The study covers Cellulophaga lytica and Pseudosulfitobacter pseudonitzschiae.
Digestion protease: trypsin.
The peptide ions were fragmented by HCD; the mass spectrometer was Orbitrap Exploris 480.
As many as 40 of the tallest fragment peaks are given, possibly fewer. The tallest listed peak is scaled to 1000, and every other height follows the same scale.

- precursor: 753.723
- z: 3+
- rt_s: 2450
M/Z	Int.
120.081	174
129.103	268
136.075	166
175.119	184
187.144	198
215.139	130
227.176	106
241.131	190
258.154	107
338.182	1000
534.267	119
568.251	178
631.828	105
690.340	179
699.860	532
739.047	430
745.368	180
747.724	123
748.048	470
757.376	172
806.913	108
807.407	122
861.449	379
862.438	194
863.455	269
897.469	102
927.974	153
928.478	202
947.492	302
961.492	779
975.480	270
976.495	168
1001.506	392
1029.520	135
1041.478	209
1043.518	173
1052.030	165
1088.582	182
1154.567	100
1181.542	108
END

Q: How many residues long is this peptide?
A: The peptide has 18 residues.

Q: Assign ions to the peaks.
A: 175.12 is y1 +R; 338.18 is y2 +Y; 699.86 is y11++; 757.38 is y12++ +D; 806.91 is y13++ +V; 863.46 is y14++ +L; 927.97 is y15++ +E; 1001.51 is y16++ +F; 258.15 is b2 +TR; 534.27 is b4 +FE; 861.45 is b7 +LVD; 1088.58 is b9 +NI; 961.49 is b16++; 1041.48 is y8-NH3; 1154.57 is y9-NH3; 241.13 is b2-NH3; 747.72 is parent-H2O+++; 748.05 is parent-NH3+++; 227.18 is int IL; 120.08 is immonium F; 136.08 is immonium Y; 928.48 is y15++ M+1

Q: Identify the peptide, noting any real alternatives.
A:
- TRFELVDNILSNAYREYR: confident